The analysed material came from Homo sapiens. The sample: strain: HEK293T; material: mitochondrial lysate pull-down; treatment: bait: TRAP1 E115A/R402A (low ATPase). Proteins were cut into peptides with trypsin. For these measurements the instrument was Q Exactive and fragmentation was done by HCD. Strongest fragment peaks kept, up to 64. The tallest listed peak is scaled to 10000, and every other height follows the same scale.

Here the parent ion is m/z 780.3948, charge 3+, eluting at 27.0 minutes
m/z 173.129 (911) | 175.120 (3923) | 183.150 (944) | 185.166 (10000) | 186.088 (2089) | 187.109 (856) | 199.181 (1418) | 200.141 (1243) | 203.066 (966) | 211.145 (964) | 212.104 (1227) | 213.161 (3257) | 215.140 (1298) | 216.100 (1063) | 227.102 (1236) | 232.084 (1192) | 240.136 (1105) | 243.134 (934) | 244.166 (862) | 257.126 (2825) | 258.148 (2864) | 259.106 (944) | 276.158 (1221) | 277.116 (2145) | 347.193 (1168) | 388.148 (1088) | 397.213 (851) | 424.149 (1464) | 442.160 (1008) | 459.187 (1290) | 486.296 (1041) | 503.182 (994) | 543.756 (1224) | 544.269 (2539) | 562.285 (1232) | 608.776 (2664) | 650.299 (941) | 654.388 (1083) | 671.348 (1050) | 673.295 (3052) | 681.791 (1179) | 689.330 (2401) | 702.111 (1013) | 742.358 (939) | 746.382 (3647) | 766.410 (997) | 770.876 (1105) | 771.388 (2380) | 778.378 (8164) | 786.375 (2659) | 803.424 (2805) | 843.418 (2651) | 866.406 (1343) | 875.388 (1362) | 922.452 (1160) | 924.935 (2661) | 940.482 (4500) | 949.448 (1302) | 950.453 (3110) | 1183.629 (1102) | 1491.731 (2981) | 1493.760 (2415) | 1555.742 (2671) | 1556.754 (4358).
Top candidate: LVSDGQALPEM(ox)EIHLQTNAEK, 0.90
Modified residues: oxidation on M11; Formula: C99H163N27O36S; Intensity explained: 44%; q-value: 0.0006; Source protein: Heat shock protein 75 kDa, mitochondrial (TRAP1, Q12931); Position in protein: 131-151
Marked peaks: 185.166 -> a2, 213.161 -> b2, 257.126 -> int(GQA), 258.148 -> y2-H2O, 276.158 -> y2, 347.193 -> y3, 388.148 -> int(SDGQ), 397.213 -> b4-H2O, 503.182 -> int(PEM(ox)E), 544.269 -> y5-H2O, 562.285 -> y5, 671.348 -> b7, 746.382 -> y13-CH4SO^2, 766.410 -> b8-H2O, 778.378 -> y13^2, 803.424 -> y7, 940.482 -> y8, 1555.742 -> y13, 1556.754 -> y13+i